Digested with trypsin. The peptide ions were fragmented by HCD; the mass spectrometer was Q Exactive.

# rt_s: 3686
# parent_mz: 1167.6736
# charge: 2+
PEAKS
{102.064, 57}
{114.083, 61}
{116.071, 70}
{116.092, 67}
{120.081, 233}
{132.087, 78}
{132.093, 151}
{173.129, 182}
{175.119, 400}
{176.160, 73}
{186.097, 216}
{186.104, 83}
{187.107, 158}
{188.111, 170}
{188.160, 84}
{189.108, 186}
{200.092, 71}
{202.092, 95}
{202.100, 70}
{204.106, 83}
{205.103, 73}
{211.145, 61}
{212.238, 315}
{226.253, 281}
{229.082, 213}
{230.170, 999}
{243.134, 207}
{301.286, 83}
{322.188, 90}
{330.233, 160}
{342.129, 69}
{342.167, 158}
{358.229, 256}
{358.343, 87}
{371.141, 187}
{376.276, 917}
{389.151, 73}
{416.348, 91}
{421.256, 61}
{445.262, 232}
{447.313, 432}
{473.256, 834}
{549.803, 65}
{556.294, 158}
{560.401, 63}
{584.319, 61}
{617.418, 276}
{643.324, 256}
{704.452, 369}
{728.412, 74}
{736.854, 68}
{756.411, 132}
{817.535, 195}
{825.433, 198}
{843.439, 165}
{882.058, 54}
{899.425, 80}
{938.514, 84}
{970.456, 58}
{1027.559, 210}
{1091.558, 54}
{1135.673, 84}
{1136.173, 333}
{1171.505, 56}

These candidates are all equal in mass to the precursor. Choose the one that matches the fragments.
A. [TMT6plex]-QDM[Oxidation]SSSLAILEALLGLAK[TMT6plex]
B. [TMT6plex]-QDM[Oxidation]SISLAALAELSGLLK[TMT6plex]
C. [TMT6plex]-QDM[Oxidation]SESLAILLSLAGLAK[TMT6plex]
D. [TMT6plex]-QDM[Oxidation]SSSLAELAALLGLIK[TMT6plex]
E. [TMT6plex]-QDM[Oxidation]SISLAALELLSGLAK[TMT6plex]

E.

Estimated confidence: confident
Fragment matches: 376.276 y1; 447.313 y2; 560.401 y3; 617.418 y4; 704.452 y5; 817.535 y6; 358.229 b1; 473.256 b2; 1091.558 b8; 556.294 b3-CH4SO; 643.324 b4-CH4SO; 756.411 b5-CH4SO; 843.439 b6-CH4SO; 1027.559 b8-CH4SO; 330.233 a1; 445.262 a2; 1135.673 precursor-CH4SO++; 230.170 whole tag